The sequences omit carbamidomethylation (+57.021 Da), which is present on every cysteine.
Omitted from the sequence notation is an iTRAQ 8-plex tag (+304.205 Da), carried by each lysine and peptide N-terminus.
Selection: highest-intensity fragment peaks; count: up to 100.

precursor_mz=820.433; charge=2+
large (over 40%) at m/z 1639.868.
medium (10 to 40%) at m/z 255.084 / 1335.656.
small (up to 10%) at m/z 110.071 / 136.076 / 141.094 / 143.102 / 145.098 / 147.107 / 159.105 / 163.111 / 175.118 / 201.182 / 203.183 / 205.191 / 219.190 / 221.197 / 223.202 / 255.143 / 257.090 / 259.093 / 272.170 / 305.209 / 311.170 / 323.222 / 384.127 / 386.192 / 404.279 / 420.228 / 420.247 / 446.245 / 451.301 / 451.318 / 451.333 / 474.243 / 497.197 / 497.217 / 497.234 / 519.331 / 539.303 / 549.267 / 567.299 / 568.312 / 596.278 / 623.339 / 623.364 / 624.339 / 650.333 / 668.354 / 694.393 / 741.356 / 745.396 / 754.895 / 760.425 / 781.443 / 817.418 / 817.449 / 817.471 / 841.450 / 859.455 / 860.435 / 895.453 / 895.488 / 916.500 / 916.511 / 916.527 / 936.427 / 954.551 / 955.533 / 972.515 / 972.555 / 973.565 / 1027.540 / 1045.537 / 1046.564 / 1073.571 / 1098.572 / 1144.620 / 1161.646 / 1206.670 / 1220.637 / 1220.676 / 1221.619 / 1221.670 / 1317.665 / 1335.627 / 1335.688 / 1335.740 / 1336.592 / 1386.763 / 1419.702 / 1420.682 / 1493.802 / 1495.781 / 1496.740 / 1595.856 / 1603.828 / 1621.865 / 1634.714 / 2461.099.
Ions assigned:
mz,ion
175.118,y1
272.170,y2
745.396,y6
859.455,y7
972.515,y8
1073.571,y9
1220.637,y10
420.247,b1
567.299,b2
668.354,b3
781.443,b4
895.488,b5
255.143,y2-17
650.333,b3-18
539.303,a2
1639.868,precursor
136.076,imm(Y)
305.209,tag ion
Interpretation: DFTLNPVNYPR, very likely, 85%
Mods: only the fixed ones; Formula: C68[13C]7H114N19[15N]O21; Calculated mass: 1638.8673 Da; Matched intensity: 44%; Measured neutral mass: 1638.851 Da; Order taken from the database: P6-Y9

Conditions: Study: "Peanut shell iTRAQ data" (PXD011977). Species sampled: Arachis hypogaea. Recorded for this sample: run type: fraction series; material: shell; extract: high-pH reversed-phase peptide fraction; itraq channels: mixed treatment conditions. The peptides result from digestion with trypsin. The instrument in this experiment was TripleTOF 5600.